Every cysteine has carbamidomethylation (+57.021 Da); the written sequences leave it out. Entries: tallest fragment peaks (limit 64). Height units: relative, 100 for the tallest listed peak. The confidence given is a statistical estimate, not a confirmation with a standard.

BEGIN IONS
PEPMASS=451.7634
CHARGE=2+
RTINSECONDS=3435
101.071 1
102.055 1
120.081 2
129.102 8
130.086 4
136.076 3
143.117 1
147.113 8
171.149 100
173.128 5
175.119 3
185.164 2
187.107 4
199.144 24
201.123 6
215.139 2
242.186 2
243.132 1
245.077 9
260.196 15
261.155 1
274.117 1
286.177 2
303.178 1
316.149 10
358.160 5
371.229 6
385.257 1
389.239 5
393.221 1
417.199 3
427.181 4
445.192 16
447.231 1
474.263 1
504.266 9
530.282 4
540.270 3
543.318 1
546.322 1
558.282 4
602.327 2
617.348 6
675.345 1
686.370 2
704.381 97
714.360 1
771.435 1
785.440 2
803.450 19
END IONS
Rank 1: VVSLDELK (0.99)
Calculated monoisotopic mass: 901.5120 Da
Mass error: +0.2 ppm
Explained intensity: 89%
Fragment assignments: 171.149 is a(2) | 704.381 is y(6) | 199.144 is b(2) | 803.450 is y(7) | 445.192 is int. SLDE | 260.196 is y(2) | 316.149 is int. SLD | 245.077 is int. DE | 504.266 is y(4) | 147.113 is y(1) | 129.102 is y(1)-18 | 617.348 is y(5) | 371.229 is y(3)-18 | 201.123 is int. SL | 173.128 is int. SL-28 | 389.239 is y(3) | 358.160 is int. LDE | 187.107 is int. VS | 130.086 is y(1)-17 | 785.440 is y(7)-18 | 242.186 is y(2)-18 | 286.177 is b(3) | 686.370 is y(6)-18 | 215.139 is int. EL-28 | 393.221 is y(7)-18^2+ | 102.055 is imm E | 243.132 is int. EL

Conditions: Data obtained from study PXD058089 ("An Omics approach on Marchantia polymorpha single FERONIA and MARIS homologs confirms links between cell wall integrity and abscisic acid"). The sample was taken from Marchantia polymorpha. Sample details: run type: fraction series; material: thallus with rhizoids; pooled conditions: Tak-1, Tak-2, Mpfer-1, Mpmri-1; extract: strong cation exchange fractionation; fraction: SCX fraction 5. enzyme=trypsin. Peptides were fragmented with HCD and the spectra were recorded on Q Exactive Plus.